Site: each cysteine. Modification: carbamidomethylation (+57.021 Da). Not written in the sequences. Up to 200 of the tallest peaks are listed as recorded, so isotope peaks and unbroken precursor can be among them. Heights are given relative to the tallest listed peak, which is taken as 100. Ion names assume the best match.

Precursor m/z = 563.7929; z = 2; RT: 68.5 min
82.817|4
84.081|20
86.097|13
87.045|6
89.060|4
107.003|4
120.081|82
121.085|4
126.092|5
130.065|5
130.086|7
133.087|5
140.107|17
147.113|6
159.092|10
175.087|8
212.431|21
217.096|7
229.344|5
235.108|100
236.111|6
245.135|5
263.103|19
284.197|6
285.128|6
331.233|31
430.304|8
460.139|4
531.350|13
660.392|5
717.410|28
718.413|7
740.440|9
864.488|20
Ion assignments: Imm-K-NH3 = 84.081, Imm-F = 120.081, Imm-F 13C = 121.085, y_1-NH3 = 130.086, y_1 = 147.113, a_2 = 235.108, a_2 13C = 236.111, b_2 = 263.103, internal-VK[Propionyl] = 284.197, y_2 = 331.233, y_3 = 430.304, y_4 = 531.350, y_5 = 660.392, y_6 = 717.410, y_6 13C = 718.413, y_7 = 864.488
Leading candidate: DFFGETVK[Propionyl]K
Certainty: 0.90
Modified residues: propionylation on K8; Formula: C53H79N11O16; Theoretical neutral mass: 1125.5706 Da; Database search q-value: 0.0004; Protein: Glutathione S-transferase kappa 1 (Gstk1, Q9DCM2); Protein positions: 86-94; Organism: Mus musculus; Neutral mass: 1125.571 Da; Residues the ladder does not order: D1-F2

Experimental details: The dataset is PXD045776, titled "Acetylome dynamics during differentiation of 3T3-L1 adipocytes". The analysed material came from Mus musculus. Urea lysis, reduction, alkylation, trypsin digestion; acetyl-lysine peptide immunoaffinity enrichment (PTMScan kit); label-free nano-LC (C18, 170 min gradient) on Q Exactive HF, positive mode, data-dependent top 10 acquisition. Experimental condition: strain: 3T3-L1; material: differentiating adipocyte cells; extract: acetyl-lysine peptide immunoaffinity enrichment. Peptides were generated by digestion with trypsin. Tandem mass spectra were obtained on Q Exactive HF.